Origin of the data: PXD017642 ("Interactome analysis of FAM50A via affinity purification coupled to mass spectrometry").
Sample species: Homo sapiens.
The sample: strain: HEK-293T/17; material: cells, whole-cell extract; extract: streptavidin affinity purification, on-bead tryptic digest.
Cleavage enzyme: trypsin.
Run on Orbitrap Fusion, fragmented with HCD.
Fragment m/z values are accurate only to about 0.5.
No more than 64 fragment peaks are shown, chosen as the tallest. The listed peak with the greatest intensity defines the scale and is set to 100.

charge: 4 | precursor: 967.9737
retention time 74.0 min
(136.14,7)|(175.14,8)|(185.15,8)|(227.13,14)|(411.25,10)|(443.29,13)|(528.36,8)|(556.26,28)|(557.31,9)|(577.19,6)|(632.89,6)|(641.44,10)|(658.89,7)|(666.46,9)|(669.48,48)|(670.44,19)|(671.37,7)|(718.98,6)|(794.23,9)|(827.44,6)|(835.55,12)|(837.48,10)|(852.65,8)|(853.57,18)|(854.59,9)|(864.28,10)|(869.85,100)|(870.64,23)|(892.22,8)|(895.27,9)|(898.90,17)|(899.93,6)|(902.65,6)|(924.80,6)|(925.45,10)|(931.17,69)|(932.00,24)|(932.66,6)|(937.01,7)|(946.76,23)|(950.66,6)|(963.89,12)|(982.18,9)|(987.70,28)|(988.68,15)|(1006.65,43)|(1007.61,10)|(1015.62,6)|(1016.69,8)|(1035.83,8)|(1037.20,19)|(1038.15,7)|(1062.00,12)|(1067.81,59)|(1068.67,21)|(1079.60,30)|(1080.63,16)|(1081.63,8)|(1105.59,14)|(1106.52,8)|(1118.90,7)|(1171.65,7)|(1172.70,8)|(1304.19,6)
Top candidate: SFAHLLPSPEPSPEGSYVGQHSQGLGGHYADSYLKR
Posterior probability: 99%
Modifications: none | Elemental formula: C173H254N48O54 | Calculated monoisotopic mass: 3867.8605 Da | Cleavages seen: 18 of 35 | Residues the ladder does not order: S1-H4, P7-S8, P11-S12, G15-S16, G19-Q20, H21-Q23, G24-H28, A30-D31, S32-K35
Ion assignments: 136.14 [immonium Y]; 175.14 [y1]; 443.29 [b4]; 528.36 [a5]; 556.26 [b5]; 557.31 [b5 M+1]; 641.44 [a6]; 658.89 [y18^3+]; 666.46 [y5]; 669.48 [b6]; 670.44 [b6 M+1]; 718.98 [y13^2+]; 794.23 [y22^3+]; 835.55 [b8-18 or y7-17]; 837.48 [y23^3+]; 852.65 [y7]; 853.57 [b8]; 854.59 [b8 M+1]; 869.85 [y24^3+]; 895.27 [y16^2+]; 898.90 [y25^3+ or b17^2+]; 931.17 [y26^3+]; 932.66 [b9-18]; 950.66 [b9]; 963.89 [parent-18^4+]; 987.70 [y18^2+]; 1015.62 [y8]; 1037.20 [y19^2+]; 1067.81 [y30^3+]; 1079.60 [b10]; 1080.63 [b10 M+1]; 1105.59 [y31^3+]; 1118.90 [y20^2+]